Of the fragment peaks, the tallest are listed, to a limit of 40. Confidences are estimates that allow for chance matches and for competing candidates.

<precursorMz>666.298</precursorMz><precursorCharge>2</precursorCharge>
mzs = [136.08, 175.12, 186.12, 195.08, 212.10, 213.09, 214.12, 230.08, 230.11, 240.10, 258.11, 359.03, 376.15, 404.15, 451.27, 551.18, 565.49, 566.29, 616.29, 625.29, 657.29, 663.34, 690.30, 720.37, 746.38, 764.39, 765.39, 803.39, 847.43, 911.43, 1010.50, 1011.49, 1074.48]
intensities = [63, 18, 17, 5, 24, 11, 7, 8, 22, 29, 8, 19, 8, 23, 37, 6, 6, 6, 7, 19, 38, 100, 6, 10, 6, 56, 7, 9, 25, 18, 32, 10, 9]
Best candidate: QEYM[Oxidation]TPDYLR
Certainty: very high, 99%
Elemental formula: C58H86N14O20S; Calculated monoisotopic mass: 1330.5864 Da; Matched intensity: 77%; Cleavages seen: 7 of 9; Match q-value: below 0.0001; From protein: B30.2/SPRY domain-containing protein (CHLRE_01g027500v5, A0A2K3E6J7); Position in protein: 71-80; Species: Chlamydomonas reinhardtii; Neutral mass: 1330.581 Da; Order not fixed by the main ion series: Q1-E2, Y8-L9
Explained peaks: y1 at 175.12 | y3 at 451.27 | y4 at 566.29 | y5 at 663.34 | y6 at 764.39 | y7 at 911.43 | y8 at 1074.48 | b2 at 258.11 | y6-H2O at 746.38 | y7-CH4SO at 847.43 | y8-CH4SO at 1010.50 | b2-H2O at 240.10 | b3-NH3 at 404.15 | b4-NH3 at 551.18 | a2 at 230.11 | prec-H2O²⁺ at 657.29 | internal PD at 213.09 | internal PDY at 376.15 | imm Y at 136.08

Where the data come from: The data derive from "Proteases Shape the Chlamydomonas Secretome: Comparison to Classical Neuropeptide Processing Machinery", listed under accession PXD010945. The sample is from Chlamydomonas reinhardtii. Recorded for this sample: material: soluble secretome of mating gametes; extract: SDS-PAGE gel slice, tryptic digest. Enzyme used for proteolysis: trypsin. The data come from Orbitrap Fusion.